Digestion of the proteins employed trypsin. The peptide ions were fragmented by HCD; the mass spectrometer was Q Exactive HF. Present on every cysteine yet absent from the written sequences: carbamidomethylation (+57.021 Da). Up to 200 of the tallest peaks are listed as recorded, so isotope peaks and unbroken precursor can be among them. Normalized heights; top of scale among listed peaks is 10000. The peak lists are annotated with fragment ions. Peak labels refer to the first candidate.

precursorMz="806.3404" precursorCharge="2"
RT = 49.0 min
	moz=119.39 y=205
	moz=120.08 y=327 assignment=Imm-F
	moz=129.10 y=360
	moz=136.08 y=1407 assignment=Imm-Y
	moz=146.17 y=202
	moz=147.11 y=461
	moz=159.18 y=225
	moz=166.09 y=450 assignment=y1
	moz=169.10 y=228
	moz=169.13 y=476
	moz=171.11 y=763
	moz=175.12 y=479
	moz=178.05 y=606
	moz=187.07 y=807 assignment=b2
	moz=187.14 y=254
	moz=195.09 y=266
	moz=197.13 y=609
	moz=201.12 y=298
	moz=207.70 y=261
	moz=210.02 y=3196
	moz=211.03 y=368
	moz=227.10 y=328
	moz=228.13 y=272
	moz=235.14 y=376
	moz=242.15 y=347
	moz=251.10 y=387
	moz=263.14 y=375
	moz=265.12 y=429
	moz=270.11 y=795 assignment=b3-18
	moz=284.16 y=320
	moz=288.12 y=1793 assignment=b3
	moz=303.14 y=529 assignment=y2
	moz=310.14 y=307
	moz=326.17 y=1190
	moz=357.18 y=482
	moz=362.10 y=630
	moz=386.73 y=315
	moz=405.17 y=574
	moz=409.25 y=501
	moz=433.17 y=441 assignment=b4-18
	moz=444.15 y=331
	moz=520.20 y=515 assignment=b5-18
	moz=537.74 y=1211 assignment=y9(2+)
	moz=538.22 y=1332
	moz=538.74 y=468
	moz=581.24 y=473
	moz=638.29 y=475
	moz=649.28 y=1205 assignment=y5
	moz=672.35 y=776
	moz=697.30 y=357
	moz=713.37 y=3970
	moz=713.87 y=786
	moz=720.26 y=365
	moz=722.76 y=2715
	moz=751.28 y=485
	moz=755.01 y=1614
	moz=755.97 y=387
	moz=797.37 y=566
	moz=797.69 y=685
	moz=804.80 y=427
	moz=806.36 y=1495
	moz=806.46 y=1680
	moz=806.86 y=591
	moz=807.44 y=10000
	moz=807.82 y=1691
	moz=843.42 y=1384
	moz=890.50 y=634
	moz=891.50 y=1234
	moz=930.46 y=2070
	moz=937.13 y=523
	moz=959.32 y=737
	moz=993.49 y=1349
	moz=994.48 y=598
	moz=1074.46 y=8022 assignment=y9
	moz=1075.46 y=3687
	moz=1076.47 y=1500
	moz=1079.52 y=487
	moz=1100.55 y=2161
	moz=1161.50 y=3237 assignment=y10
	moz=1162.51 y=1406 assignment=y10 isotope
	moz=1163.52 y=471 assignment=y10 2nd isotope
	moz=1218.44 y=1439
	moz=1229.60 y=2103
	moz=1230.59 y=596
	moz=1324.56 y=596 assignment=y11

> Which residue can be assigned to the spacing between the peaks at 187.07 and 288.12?
Observed 101.05, residue mass 101.05, matched to threonine (T).

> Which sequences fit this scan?
GETYSPAEQSCVHF
Confidence in the match: 99%

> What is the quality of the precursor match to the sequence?
Taking 806.3408 as the calculated m/z, the error equals -0.5 ppm.